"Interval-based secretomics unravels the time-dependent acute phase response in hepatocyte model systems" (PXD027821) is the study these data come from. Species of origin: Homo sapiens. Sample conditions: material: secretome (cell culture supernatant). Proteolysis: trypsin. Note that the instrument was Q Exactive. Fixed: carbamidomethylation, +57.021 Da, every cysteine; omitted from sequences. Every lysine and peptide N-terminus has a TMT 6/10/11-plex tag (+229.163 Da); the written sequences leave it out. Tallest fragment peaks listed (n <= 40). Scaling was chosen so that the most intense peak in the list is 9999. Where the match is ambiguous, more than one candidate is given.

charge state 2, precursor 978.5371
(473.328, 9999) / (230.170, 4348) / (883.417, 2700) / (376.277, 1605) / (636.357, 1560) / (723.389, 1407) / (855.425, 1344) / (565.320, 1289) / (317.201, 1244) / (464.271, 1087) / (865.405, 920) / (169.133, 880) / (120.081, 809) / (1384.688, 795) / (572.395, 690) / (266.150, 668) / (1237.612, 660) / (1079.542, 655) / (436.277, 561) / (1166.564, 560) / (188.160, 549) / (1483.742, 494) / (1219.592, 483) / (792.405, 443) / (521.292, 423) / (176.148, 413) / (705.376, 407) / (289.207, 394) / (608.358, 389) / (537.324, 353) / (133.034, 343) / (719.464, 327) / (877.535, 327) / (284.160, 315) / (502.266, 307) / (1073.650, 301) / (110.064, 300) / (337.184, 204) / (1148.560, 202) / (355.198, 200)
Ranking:
#1 SFTASCPVSAFVPK - 0.99
PTMs: only the fixed ones; Formula: C84[13C]8H144N18[15N]2O24S; Theoretical neutral mass: 1955.0592 Da; Taxon: Homo sapiens; Neutral mass: 1955.060 Da
Peak identities: 120.081 is imm. F, 230.170 is cleaved tag, 266.150 is int. PVS-H2O, 284.160 is int. PVS, 289.207 is a_1, 317.201 is b_1, 355.198 is int. PVSA, 376.277 is y_1, 436.277 is a_2, 464.271 is b_2, 473.328 is y_2, 502.266 is int. PVSAF, 537.324 is y_8²⁺, 565.320 is b_3, 572.395 is y_3, 608.358 is a_4, 636.357 is b_4, 705.376 is b_5-H2O, 719.464 is y_4, 723.389 is b_5, 855.425 is a_6, 865.405 is b_6-H2O, 877.535 is y_6, 883.417 is b_6, 1073.650 is y_8, 1079.542 is b_8, 1148.560 is b_9-H2O, 1166.564 is b_9, 1219.592 is b_10-H2O, 1237.612 is b_10, 1384.688 is b_11, 1483.742 is b_12